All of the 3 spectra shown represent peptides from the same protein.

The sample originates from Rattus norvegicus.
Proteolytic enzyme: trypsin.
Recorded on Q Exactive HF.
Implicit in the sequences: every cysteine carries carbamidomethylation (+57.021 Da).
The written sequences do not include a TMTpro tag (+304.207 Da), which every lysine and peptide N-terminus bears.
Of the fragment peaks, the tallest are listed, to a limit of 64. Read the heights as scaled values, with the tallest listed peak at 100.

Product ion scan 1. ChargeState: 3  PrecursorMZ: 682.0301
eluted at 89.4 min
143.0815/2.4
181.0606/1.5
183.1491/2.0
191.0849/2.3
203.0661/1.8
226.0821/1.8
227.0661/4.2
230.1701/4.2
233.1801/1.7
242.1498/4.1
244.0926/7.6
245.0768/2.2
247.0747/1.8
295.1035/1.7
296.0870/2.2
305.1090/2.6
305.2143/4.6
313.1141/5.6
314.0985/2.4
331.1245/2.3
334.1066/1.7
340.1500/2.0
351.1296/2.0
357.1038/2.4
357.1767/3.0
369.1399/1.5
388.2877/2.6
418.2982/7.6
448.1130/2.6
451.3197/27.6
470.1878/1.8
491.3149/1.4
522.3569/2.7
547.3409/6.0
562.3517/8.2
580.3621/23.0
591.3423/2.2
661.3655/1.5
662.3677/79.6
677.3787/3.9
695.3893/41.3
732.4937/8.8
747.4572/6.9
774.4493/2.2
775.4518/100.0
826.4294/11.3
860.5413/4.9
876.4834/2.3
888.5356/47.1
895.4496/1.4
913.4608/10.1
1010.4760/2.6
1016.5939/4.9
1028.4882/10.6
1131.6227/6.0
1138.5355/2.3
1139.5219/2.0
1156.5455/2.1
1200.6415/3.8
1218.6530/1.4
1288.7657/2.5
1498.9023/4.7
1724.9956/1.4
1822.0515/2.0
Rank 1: LEDLLQDSMDEK - 0.99
Peaks accounted for:
b4+	775.4518
b3+	662.3677
b5+	888.5356
y3+	695.3893
y1+	451.3197
y2+	580.3621
y4+	826.4294
y6+	1028.4882
y5+	913.4608
y2-H2O+	562.3517
internal QD	244.0926
b1+	418.2982
a4+	747.4572
b2+	547.3409
b7+	1131.6227
internal QDS-H2O	313.1141
a5+	860.5413
b6+	1016.5939
whole tag	305.2143
internal ED-H2O	227.0661
internal LQ	242.1498
y3-H2O+	677.3787
b8-H2O+	1200.6415
internal LQD	357.1767
y6-H2O+	1010.4760
y7-H2O+	1138.5355
internal QDS	331.1245
internal ED	245.0768
y7+	1156.5455
y7-NH3+	1139.5219
internal DS	203.0661
internal MD	247.0747
internal DSM	334.1066
y5-H2O+	895.4496
b8+	1218.6530

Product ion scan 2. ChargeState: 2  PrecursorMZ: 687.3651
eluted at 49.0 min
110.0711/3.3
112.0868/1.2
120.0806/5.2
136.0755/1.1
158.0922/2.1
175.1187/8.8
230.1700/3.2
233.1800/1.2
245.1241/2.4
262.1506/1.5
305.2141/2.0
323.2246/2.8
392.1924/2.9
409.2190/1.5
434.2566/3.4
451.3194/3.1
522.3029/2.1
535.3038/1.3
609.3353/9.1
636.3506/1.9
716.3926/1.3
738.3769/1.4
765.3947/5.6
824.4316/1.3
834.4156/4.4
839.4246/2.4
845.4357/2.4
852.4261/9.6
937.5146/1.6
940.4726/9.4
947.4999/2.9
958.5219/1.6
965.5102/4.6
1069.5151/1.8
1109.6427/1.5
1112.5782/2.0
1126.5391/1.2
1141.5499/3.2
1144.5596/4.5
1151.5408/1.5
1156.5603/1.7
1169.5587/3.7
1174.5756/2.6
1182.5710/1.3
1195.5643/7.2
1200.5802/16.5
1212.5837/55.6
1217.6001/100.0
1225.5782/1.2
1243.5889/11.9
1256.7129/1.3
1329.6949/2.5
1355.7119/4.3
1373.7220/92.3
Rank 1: ETTESIFSR - 0.99
Peaks accounted for:
parent+	1373.7220
b5+	852.4261
y8+	940.4726
y5+	609.3353
y1+	175.1187
b4+	765.3947
immonium F	120.0806
b6+	965.5102
b5-H2O+	834.4156
b1+	434.2566
y3-NH3+	392.1924
b6-H2O+	947.4999
y2-NH3+	245.1241
y7+	839.4246
y1-NH3+	158.0922
y4+	522.3029
whole tag	305.2141
b7+	1112.5782
b3+	636.3506
a6+	937.5146
y3+	409.2190
y2+	262.1506
y6+	738.3769
b2+	535.3038
a5+	824.4316
immonium R-NH3	112.0868

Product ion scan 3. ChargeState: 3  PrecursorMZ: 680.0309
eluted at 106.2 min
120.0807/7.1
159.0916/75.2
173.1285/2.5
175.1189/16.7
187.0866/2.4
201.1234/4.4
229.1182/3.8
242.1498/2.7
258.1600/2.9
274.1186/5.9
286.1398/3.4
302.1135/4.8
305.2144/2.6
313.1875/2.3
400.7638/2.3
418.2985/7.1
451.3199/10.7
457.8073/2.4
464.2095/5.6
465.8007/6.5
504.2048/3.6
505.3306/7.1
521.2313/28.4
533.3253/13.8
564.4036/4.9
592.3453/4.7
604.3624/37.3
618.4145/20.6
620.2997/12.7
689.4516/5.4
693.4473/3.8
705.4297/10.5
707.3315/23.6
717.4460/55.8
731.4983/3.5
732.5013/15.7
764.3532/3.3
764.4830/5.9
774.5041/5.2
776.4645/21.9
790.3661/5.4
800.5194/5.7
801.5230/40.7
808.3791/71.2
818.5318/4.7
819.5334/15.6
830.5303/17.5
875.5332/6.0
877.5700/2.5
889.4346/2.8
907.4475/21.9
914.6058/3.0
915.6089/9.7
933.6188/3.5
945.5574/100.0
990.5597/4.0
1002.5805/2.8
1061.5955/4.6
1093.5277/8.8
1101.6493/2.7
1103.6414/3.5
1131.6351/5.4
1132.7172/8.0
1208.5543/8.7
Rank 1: IDALLDWVTSVGSSDR - 0.99
Peaks accounted for:
b6+	945.5574
immonium W	159.0916
y8+	808.3791
b4+	717.4460
b3+	604.3624
y5+	521.2313
y7+	707.3315
y9+	907.4475
b5+	830.5303
y1+	175.1189
b2+	533.3253
y6+	620.2997
y10+	1093.5277
y11+	1208.5543
b1+	418.2985
a2+	505.3306
internal DW-CO	274.1186
y4+	464.2095
y8-H2O+	790.3661
b7+	1131.6351
a4+	689.4516
internal DW	302.1135
internal VT	201.1234
internal LD	229.1182
y5-NH3+	504.2048
a7+	1103.6414
y9-H2O+	889.4346
whole tag	305.2144
internal VT-CO	173.1285

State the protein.
Microtubule-actin cross-linking factor 1 (Macf1, D3ZHV2).